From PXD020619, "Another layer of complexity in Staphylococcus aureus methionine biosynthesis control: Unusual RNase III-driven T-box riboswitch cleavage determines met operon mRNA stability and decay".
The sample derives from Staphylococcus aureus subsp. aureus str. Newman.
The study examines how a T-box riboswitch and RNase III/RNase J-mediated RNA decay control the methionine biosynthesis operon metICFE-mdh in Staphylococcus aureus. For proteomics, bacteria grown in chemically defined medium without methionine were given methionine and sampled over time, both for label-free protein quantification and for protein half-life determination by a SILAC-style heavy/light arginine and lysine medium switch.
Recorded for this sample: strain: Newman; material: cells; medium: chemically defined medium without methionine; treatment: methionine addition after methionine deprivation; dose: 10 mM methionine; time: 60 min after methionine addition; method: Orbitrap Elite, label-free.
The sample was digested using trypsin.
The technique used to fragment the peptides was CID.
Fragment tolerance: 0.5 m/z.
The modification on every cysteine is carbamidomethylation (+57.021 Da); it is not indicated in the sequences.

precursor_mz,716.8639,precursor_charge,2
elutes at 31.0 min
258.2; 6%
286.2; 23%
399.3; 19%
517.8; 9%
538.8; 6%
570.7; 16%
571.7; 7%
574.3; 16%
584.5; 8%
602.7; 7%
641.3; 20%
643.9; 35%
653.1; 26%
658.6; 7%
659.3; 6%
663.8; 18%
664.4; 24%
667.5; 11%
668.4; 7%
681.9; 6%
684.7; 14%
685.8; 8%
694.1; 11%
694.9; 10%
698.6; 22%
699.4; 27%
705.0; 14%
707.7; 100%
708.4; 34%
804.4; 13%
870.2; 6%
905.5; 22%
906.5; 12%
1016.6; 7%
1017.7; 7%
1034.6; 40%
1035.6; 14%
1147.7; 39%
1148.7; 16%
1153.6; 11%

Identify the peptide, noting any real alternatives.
{"VWIETYGGKHDK": 0.99}

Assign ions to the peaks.
584.5 y5, 641.3 y6, 804.4 y7, 905.5 y8, 1034.6 y9, 1147.7 y10, 574.3 y10 2+, 667.5 y11 2+, 286.2 b2, 906.5 b8, 643.9 b11 2+, 658.6 y11-H2O 2+, 1153.6 b10-H2O, 258.2 a2, 399.3 y3 or b3, 517.8 y9 2+ or b9 2+, 707.7 prec-H2O 2+, 1035.6 y9 iso1, 1148.7 y10 iso1

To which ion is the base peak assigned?
m/z 707.7 = prec-H2O 2+; the whole peptide after loss of water.

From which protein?
MutT domain containing protein (NWMN_0431, A0A0H3KEH0), residues 123 to 134.